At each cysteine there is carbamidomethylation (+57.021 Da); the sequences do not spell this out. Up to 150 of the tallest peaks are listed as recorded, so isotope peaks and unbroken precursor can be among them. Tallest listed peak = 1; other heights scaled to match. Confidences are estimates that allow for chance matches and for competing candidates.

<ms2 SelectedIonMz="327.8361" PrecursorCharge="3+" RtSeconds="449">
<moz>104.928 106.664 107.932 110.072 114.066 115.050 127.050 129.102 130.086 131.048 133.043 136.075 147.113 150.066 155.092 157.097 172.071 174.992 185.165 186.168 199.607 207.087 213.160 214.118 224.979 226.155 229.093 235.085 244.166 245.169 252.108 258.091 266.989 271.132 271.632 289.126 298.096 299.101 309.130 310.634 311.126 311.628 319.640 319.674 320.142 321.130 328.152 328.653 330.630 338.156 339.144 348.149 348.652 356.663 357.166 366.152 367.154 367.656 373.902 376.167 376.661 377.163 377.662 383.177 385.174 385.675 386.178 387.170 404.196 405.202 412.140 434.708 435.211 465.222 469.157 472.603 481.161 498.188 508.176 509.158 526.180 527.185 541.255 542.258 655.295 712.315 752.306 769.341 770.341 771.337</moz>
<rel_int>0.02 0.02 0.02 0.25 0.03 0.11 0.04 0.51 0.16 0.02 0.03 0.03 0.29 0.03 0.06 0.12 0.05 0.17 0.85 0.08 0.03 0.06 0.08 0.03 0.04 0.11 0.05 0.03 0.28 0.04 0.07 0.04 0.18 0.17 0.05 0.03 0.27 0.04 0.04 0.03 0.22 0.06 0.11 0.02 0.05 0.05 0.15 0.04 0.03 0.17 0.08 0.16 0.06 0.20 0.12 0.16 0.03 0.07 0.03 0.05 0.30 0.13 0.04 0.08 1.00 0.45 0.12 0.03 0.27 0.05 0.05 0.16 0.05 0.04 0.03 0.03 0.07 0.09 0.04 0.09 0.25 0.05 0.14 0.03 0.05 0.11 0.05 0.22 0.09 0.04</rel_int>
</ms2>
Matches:
* LVGGNHCPK - 99%
PTMs: only the fixed ones
Molecular formula: C41H68N14O12S
Error: +0.3 ppm
Explained intensity: 75%
Backbone bonds with an ion: 8 of 8
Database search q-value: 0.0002
Protein match: Coagulation factor VIIi (f7i, A0ABM3D8P3)
Neutral mass: 980.486 Da
Residues the ladder does not order: none
Matched peaks: immonium H = 110.072; internal GG = 115.050; y1-H2O = 129.102; y1-NH3 = 130.086; immonium C(cam) = 133.043; y1 = 147.113; internal VG = 157.097; internal GN = 172.071; a2 = 185.165; a2+i = 186.168; b2 = 213.160; internal VGG = 214.118; y2-H2O = 226.155; internal GGN = 229.093; y2 = 244.166; y2+i = 245.169; internal NH = 252.108; internal CP = 258.091; y4^2 = 271.132; y4^2+i = 271.632; internal HC = 298.096; internal HC+i = 299.101; internal GNH = 309.130; y5-NH3^2 = 319.640; y5-NH3^2+i = 320.142; y6-NH3^2 = 348.149; y6-NH3^2+i = 348.652; y6^2 = 356.663; y6^2+i = 357.166; internal GGNH = 366.152; internal GGNH+i = 367.154; y7-NH3^2 = 376.661; y7-NH3^2+i = 377.163; y7-NH3^2+2i = 377.662; y7^2 = 385.174; y7^2+i = 385.675; y7^2+2i = 386.178; y3-NH3 = 387.170; y3 = 404.196; y3+i = 405.202; internal NHC = 412.140; y8^2 = 434.708; y8^2+i = 435.211; y4 = 541.255; y4+i = 542.258; y5 = 655.295; y6 = 712.315; y7 = 769.341; y7+i = 770.341; y7+2i = 771.337

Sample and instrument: Taxon: Salmo salar. Recorded for this sample: material: blood serum. The digestion used trypsin. For these measurements the instrument was Q Exactive and fragmentation was done by HCD.